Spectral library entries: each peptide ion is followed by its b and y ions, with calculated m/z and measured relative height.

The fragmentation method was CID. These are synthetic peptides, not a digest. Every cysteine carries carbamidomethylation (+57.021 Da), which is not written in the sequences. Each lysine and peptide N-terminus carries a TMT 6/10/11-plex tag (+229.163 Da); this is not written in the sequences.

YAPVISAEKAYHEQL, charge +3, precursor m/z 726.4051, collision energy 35
393.234: 4 = b1
464.271: 8 = b2
526.262: 14 = y4
559.314: 5 = y7++
623.835: 1 = y8++
659.354: 3 = y9++
660.392: 12 = b4
689.325: 25 = y5
702.870: 4 = y10++
709.426: 30 = b9++
744.945: 47 = b10++
759.412: 1 = y11++
760.362: 5 = y6
773.476: 5 = b5
826.477: 100 = b11++
857.472: 4 = y13++
860.508: 3 = b6
892.991: 3 = y14++
895.006: 39 = b12++
931.545: 1 = b7
959.527: 22 = b13++
1060.588: 4 = b8
1117.620: 3 = y7

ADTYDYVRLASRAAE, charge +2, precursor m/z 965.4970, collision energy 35
301.207: 2 = b1
416.234: 19 = b2
446.236: 2 = y4
517.282: 3 = b3
533.268: 2 = y5
568.315: 17 = y10++
604.305: 6 = y6
607.306: 1 = b8++
680.345: 4 = b4
699.367: 2 = b10++
707.360: 3 = y12++
717.389: 9 = y7
742.883: 2 = b11++
757.884: 100 = y13++
795.372: 74 = b5
815.397: 8 = y14++
820.933: 9 = b12++
856.452: 13 = b13++
873.490: 2 = y8
891.970: 54 = b14++
1057.504: 4 = b7
1135.622: 47 = y10
1213.605: 3 = b8
1250.649: 2 = y11
1397.726: 3 = b10
1413.712: 1 = y12
1484.758: 2 = b11
1514.760: 7 = y13

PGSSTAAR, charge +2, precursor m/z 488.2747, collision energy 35
175.119: 50 = y1
246.156: 5 = y2
296.656: 4 = y6++
317.193: 8 = y3
325.167: 3 = y7++
327.223: 3 = b1
384.244: 14 = b2
418.241: 12 = y4
471.276: 63 = b3
505.273: 24 = y5
558.308: 12 = b4
592.305: 11 = y6
649.326: 37 = y7
659.356: 34 = b5
730.393: 93 = b6
801.430: 100 = b7

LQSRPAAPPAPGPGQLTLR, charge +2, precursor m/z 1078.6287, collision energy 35
343.254: 7 = b1
471.313: 15 = b2
502.335: 2 = y4
505.293: 3 = y10++
558.345: 9 = b3
602.346: 5 = y12++
609.861: 2 = b10++
630.393: 3 = y5
673.383: 14 = y14++
686.899: 7 = b12++
687.415: 4 = y6
714.446: 39 = b4
763.936: 4 = b14++
784.468: 8 = y7
799.960: 8 = y16++
811.499: 2 = b5
827.965: 26 = b15++
841.489: 5 = y8
843.476: 8 = y17++
882.536: 14 = b6
884.507: 16 = b16++
907.505: 4 = y18++
935.031: 13 = b17++
938.542: 45 = y9
953.573: 66 = b7
991.573: 25 = b18++
1009.579: 4 = y10
1050.626: 10 = b8
1106.632: 6 = y11
1147.678: 1 = b9
1203.684: 96 = y12
1218.716: 41 = b10
1274.722: 17 = y13
1315.768: 1 = b11
1345.759: 6 = y14
1372.790: 11 = b12
1442.811: 100 = y15
1469.843: 1 = b13
1526.864: 2 = b14
1598.912: 1 = y16
1654.923: 1 = b15
1768.007: 7 = b16
1869.054: 3 = b17
1982.138: 18 = b18

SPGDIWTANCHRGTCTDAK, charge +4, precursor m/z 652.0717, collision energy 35
317.202: 4 = b1
332.197: 2 = y4++
376.276: 25 = y1
412.213: 2 = y5++
414.255: 2 = b2
425.554: 3 = y9+++
447.313: 36 = y2
462.737: 3 = y6++
471.276: 9 = b3
478.897: 6 = y10+++
491.247: 7 = y7++
516.912: 15 = y11+++
540.591: 16 = y12+++
542.267: 10 = b12+++
561.274: 7 = b13+++
562.340: 21 = y3
569.298: 19 = y8++
574.273: 44 = y13+++
586.303: 75 = b4
594.956: 17 = b14+++
636.300: 73 = y14+++
637.827: 55 = y9++
663.387: 18 = y4
673.995: 22 = y15+++
681.982: 6 = b16+++
699.387: 84 = b5
712.337: 6 = y16+++
717.843: 38 = y10++
720.325: 58 = b17+++
731.344: 3 = y17+++
734.846: 8 = b11++
744.004: 16 = b18+++
763.695: 11 = y18+++
774.864: 98 = y11++
810.383: 96 = y12++
812.896: 7 = b12++
823.418: 8 = y5
841.407: 4 = b13++
860.906: 100 = y13++
885.467: 22 = b6
891.931: 8 = b14++
924.466: 3 = y6
953.946: 16 = y14++
981.487: 4 = y7
986.514: 6 = b7
1057.552: 5 = b8
1115.502: 1 = b18++
1171.594: 1 = b9
1274.647: 2 = y9

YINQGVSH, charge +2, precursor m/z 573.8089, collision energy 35
243.109: 37 = y2
342.177: 4 = y3
393.234: 5 = b1
399.199: 7 = y4
506.318: 9 = b2
527.257: 3 = y5
620.361: 9 = b3
641.300: 4 = y6
748.419: 13 = b4
754.384: 3 = y7
805.441: 22 = b5
904.509: 100 = b6
991.541: 70 = b7

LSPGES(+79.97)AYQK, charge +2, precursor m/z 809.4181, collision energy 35
343.254: 32 = b1
376.276: 56 = y1
430.286: 100 = b2
453.220: 2 = y5++
504.334: 22 = y2
517.742: 2 = y6++
527.339: 15 = b3
546.252: 9 = y7++
584.361: 8 = b4
594.779: 5 = y8++
638.295: 14 = y9++
667.398: 31 = y3
713.403: 57 = b5
738.435: 79 = y4
880.401: 4 = b6
905.433: 27 = y5
951.439: 8 = b7
1034.476: 2 = y6
1091.497: 57 = y7
1114.502: 11 = b8
1188.550: 82 = y8
1242.561: 14 = b9
1275.582: 7 = y9

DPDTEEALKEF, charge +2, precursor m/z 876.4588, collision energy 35
345.197: 72 = b1
442.250: 3 = b2
547.800: 1 = y7++
557.277: 66 = b3
598.324: 4 = y8++
652.387: 24 = y3
655.838: 3 = y9++
658.325: 7 = b4
704.364: 5 = y10++
729.398: 73 = b9++
765.471: 24 = y4
787.367: 21 = b5
793.919: 100 = b10++
836.508: 35 = y5
916.410: 22 = b6
965.551: 20 = y6
987.447: 19 = b7
1094.593: 10 = y7
1100.531: 18 = b8
1195.641: 69 = y8
1310.668: 3 = y9
1407.720: 84 = y10

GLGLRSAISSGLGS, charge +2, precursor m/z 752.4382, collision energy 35
287.192: 3 = b1
400.276: 4 = b2
442.779: 4 = b7++
457.297: 5 = b3
499.321: 7 = b8++
507.241: 2 = y6
542.837: 2 = b9++
570.381: 4 = b4
586.353: 10 = b10++
614.864: 68 = b11++
620.325: 1 = y7
671.406: 74 = b12++
691.362: 5 = y8
699.917: 100 = b13++
726.482: 5 = b5
778.394: 1 = y9
813.514: 1 = b6
884.552: 3 = b7
934.495: 3 = y10
997.636: 14 = b8
1047.579: 2 = y11
1084.668: 5 = b9
1104.601: 9 = y12
1171.700: 3 = b10
1217.685: 2 = y13
1228.721: 8 = b11
1341.805: 1 = b12

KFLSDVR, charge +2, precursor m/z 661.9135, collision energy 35
238.627: 1 = y4++
274.187: 53 = y2
525.323: 7 = b5++
574.858: 3 = b6++
587.428: 4 = b1
589.330: 1 = y5
736.399: 1 = y6
847.581: 2 = b3
1049.640: 100 = b5
1148.708: 3 = b6

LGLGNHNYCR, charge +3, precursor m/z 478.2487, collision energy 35
175.119: 15 = y1
335.150: 14 = y2
343.254: 7 = b1
375.161: 68 = y5++
400.276: 17 = b2
411.245: 63 = b6++
432.182: 15 = y6++
460.693: 20 = y7++
468.267: 59 = b7++
498.213: 59 = y3
513.360: 15 = b3
517.235: 8 = y8++
545.746: 7 = y9++
570.381: 19 = b4
612.256: 100 = y4
629.814: 32 = b9++
684.424: 80 = b5
749.315: 12 = y5
821.483: 2 = b6

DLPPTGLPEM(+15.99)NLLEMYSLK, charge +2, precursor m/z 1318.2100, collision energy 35
458.281: 25 = b2
489.360: 10 = y2
555.334: 5 = b3
576.392: 15 = y3
739.455: 10 = y4
753.434: 10 = b5
810.456: 20 = b6
870.496: 20 = y5
923.540: 60 = b7
999.538: 20 = y6
1089.573: 100 = y17++
1112.622: 15 = y7
1146.115: 20 = y18++
1149.635: 10 = b9
1296.671: 10 = b10
1339.749: 5 = y9
1486.785: 5 = y10
1636.882: 5 = b13
1712.880: 50 = y12
1825.964: 5 = y13
1882.986: 5 = y14

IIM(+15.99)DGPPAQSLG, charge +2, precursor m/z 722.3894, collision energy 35
276.155: 14 = y3
343.254: 29 = b1
404.214: 21 = y4
456.338: 43 = b2
572.304: 14 = y6
603.374: 21 = b3
669.357: 43 = y7
775.422: 100 = b5
841.405: 7 = y9
872.475: 21 = b6
988.440: 36 = y10
1040.565: 93 = b8
1101.525: 29 = y11
1168.623: 64 = b9

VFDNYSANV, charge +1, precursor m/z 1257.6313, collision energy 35
476.307: 11 = b2
591.334: 100 = b3
705.377: 38 = b4
868.440: 69 = b5
929.400: 4 = y8
955.472: 60 = b6
1026.509: 64 = b7
1140.552: 99 = b8